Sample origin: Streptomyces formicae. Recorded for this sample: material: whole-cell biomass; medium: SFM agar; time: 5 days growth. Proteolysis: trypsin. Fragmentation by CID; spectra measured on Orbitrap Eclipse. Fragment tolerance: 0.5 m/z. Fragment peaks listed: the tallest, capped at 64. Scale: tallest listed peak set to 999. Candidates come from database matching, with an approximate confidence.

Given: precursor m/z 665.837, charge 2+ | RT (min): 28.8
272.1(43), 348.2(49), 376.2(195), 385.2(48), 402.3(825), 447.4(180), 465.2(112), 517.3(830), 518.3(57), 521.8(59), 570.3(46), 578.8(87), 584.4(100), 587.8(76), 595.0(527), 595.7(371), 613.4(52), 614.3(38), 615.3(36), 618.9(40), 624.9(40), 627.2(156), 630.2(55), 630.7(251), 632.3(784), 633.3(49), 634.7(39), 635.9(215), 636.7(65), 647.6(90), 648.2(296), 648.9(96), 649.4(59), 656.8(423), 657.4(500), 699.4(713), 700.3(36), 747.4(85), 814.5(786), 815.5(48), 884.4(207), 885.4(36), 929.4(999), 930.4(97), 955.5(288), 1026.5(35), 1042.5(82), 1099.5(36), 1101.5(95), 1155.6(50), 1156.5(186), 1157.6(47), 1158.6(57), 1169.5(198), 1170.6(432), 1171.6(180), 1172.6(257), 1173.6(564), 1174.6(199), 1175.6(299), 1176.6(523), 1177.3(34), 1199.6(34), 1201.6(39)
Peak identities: y_3 +INR = 402.3 | y_4 +D = 517.3 | y_5 +D = 632.3 | y_6 +D = 747.4 | y_7 +H = 884.4 | y_8 +A = 955.5 | b_1 +(tmtpro)-A = 376.2 | b_2 +A = 447.4 | b_3 +H = 584.4 | b_4 +D = 699.4 | b_5 +D = 814.5 | b_6 +D = 929.4 | b_7 +I = 1042.5 | b_7++ = 521.8 | b_8 +N = 1156.5 | b_8++ = 578.8 | y_2-NH3 = 272.1 | y_3-NH3 = 385.2 | a_1 = 348.2 | precursor-H2O++ = 656.8 | y_4 M+1 = 518.3 | y_5 M+1 = 633.3 | b_4 M+1 = 700.3 | b_5 M+1 = 815.5 | y_7 M+1 = 885.4 | b_6 M+1 = 930.4 | b_8 M+1 = 1157.6
Interpretation: (tmtpro)-AAHDDDINR [99%]
Monoisotopic mass: 1329.6598 Da | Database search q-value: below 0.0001 | Protein: AAA ATPase forming ring-shaped complexes (arc, A0A291Q4L0) | Residues: 2-10 | Residues the ladder does not order: none